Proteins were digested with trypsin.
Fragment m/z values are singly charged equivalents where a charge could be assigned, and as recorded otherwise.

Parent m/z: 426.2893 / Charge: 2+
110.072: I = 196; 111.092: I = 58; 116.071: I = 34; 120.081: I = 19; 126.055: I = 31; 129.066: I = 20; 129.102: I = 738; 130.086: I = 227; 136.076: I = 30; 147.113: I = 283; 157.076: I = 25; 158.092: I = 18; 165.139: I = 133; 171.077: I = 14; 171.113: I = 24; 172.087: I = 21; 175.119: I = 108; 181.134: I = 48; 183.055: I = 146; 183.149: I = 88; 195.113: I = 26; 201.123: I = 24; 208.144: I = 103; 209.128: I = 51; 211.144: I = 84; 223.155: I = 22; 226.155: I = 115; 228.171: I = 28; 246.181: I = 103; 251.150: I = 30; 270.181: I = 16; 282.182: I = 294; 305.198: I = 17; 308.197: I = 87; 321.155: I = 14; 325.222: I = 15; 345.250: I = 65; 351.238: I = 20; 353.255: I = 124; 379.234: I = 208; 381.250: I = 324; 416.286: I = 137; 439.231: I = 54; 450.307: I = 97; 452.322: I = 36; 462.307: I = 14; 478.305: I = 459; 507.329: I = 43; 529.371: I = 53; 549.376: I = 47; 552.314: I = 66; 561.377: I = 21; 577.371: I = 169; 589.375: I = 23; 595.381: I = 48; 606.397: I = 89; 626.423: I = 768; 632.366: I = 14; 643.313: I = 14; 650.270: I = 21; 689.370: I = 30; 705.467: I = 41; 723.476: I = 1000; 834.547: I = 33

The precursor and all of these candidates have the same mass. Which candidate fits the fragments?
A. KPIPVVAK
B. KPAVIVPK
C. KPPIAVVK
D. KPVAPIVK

Answer: C (KPPIAVVK).

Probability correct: 99%
What each peak is: 147.113 y(1)+ +K, 246.181 y(2)+ +V, 345.250 y(3)+ +V, 416.286 y(4)+ +A, 529.371 y(5)+ +I, 626.423 y(6)+ +P, 723.476 y(7)+ +P, 226.155 b(2)+ +KP, 507.329 b(5)+ +PIA, 606.397 b(6)+ +V, 705.467 b(7)+ +V, 129.102 y(1)-H2O+, 130.086 y(1)-NH3+, 228.171 y(2)-H2O+, 208.144 b(2)-H2O+, 209.128 b(2)-NH3+, 305.198 b(3)-H2O+, 589.375 b(6)-NH3+, 171.113 internal AV, 183.149 internal PI-CO, 195.113 internal PP, 211.144 internal PI, 270.181 internal AVV, 282.182 internal PIA, 308.197 internal PPI, 379.234 internal PPIA, 381.250 internal PIAV, 478.305 internal PPIAV, 577.371 internal PPIAVV